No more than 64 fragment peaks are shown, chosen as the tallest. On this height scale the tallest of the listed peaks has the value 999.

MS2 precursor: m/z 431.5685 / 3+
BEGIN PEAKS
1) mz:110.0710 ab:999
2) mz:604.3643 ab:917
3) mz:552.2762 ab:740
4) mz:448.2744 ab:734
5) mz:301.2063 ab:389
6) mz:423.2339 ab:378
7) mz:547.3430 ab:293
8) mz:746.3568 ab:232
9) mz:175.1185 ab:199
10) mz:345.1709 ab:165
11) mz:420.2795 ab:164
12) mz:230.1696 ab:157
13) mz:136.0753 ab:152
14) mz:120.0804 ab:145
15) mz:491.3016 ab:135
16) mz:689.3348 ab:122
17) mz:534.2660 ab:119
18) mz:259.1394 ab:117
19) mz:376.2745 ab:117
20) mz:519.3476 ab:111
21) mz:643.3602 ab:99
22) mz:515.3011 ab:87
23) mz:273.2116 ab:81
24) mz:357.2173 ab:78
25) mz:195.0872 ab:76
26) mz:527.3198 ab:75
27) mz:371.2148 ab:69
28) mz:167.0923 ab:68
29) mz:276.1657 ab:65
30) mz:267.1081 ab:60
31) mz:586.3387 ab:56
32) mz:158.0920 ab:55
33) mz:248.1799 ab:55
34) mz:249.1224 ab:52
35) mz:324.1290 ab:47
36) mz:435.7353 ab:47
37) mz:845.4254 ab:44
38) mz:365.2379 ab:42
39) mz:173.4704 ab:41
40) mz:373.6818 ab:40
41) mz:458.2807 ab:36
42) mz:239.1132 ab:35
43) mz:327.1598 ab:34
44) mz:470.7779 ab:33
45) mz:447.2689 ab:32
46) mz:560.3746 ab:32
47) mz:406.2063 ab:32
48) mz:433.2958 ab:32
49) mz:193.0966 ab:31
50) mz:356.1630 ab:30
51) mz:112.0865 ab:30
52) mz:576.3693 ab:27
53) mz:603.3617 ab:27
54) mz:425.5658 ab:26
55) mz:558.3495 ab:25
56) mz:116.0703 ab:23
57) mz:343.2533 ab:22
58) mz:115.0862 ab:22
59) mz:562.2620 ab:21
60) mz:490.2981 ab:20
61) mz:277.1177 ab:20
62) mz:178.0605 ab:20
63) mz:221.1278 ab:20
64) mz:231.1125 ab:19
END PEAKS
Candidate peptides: {"(tmt)-AFVGHEFTR": "99%"}
Elemental formula: C57[13C]4H90N15[15N]O15; Monoisotopic mass: 1291.6876 Da; Organism: Chaetomium thermophilum; Precursor neutral mass: 1291.684 Da; Residues the ladder does not order: none
Matched peaks: Imm-H at 110.07, Imm-R-NH3 at 112.09, Imm-F at 120.08, y1-NH3 at 158.09, int GH-CO at 167.09, y1 at 175.12, int GH at 195.09, int FT-CO at 221.13, intact tag at 230.17, int FT-H2O at 231.11, int HE-CO at 239.11, int FT at 249.12, y2-NH3 at 259.14, int HE at 267.11, a1 at 273.21, y2 at 276.17, int EF at 277.12, b1 at 301.21, int GHE at 324.13, y5^2 at 345.17, b5^2 at 371.21, y6^2 at 373.68, y3-NH3 at 406.21, a2 at 420.28, y3 at 423.23, p-H2O^3 at 425.57, b6^2 at 435.74, b2 at 448.27, a3 at 519.35, y4-H2O at 534.27, b3 at 547.34, y4 at 552.28, a4 at 576.37, b4 at 604.36, y5 at 689.33, y6 at 746.36, y7 at 845.43

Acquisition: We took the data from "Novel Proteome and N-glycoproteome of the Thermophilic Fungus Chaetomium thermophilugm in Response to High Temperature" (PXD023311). Sample source (organism): Thermochaetoides thermophila. Digested with trypsin. The measurements used Q Exactive Plus as the mass spectrometer and HCD for fragmentation.